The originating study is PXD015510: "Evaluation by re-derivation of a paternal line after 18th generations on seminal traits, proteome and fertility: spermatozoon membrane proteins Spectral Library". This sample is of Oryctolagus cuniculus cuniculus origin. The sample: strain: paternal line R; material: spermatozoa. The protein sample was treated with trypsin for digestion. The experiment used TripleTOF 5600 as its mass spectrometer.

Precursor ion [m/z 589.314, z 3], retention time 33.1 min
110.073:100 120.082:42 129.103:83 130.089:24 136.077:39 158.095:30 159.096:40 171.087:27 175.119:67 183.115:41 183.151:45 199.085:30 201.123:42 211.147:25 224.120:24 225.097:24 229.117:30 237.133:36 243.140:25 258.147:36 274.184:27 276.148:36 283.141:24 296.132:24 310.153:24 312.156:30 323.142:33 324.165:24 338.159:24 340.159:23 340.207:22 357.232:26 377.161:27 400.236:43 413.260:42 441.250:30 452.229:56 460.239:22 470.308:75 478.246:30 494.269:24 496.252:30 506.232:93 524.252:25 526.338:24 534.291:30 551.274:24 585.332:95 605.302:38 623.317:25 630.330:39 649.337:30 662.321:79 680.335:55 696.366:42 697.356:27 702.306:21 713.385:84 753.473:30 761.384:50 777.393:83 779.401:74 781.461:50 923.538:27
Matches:
* EVASHVGVPLQDLM(+15.99)VR: very high
PTMs: oxidation on M14
Theoretical neutral mass: 1764.9193 Da
Share of listed intensity explained: 46%
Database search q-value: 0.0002
Protein: Aspartyl aminopeptidase (DNPEP, G1T3E6)
Location: 396-411
Taxon: Oryctolagus cuniculus
Neutral mass: 1764.920 Da
Order not fixed by the main ion series: E1-V2, A3-H5, P9-L10, D12-M14
Marked peaks: immonium H = 110.073; y5-CH4SO = 585.332; b5-H2O = 506.232; y6 = 777.393; b7-H2O = 662.321; y4-CH4SO = 470.308; b8 = 779.401; y1 = 175.119; b7 = 680.335; b8-H2O = 761.384; a2 = 201.123; b6-H2O = 605.302; internal VAS = 258.147; b2 = 229.117; b6^2+ = 312.156; a5 = 496.252; y5 = 649.337; y1-NH3 = 158.095; y2 = 274.184; b6 = 623.317; b5 = 524.252; internal SHV = 324.165; y8^2+ = 494.269